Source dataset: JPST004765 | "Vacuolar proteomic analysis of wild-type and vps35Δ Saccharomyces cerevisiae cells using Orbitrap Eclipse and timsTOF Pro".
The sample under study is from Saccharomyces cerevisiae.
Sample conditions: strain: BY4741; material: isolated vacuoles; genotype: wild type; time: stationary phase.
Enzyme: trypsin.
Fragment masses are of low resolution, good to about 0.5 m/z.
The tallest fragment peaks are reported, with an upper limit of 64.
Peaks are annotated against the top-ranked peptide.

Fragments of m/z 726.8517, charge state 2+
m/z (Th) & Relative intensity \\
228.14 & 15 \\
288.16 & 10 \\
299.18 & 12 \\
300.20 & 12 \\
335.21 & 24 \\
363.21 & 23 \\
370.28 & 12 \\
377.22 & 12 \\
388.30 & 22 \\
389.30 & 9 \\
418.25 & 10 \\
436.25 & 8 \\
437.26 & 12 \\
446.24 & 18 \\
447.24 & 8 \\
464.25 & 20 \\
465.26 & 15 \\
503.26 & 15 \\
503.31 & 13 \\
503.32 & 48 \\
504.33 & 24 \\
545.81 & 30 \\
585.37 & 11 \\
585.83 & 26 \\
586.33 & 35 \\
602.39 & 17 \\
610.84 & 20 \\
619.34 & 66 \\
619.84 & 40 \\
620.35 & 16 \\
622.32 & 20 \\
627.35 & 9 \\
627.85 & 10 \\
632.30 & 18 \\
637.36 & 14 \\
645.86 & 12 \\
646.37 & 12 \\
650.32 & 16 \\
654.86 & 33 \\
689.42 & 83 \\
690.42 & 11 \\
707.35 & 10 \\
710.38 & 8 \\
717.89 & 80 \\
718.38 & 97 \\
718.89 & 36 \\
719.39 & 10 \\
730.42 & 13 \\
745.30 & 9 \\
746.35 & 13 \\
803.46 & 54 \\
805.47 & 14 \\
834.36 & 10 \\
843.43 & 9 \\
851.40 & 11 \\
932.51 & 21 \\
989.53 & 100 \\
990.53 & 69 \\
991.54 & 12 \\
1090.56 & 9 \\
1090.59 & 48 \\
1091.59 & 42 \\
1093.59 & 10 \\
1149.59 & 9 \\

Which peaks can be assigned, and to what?
388.30: y3 +QIK
503.32: y4 +D
602.39: y5 +V
689.42: y6 +S
803.46: y7 +N
932.51: y8 +E
989.53: y9 +G
1090.59: y10 +T
545.81: y10^2+
619.34: y11^2+ +F
654.86: y12^2+ +A
363.21: b4
464.25: b5 +T
650.32: b7 +GE
851.40: b9 +NS
370.28: y3-H2O
585.37: y5-NH3
446.24: b5-H2O
632.30: b7-H2O
746.35: b8-H2O
834.36: b9-NH3
335.21: a4
436.25: a5
622.32: a7
717.89: prec-H2O^2+
690.42: y6 13C
990.53: y9 13C
1091.59: y10 13C

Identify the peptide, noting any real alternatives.
SGAFTGENSVDQIK (prob. 0.99)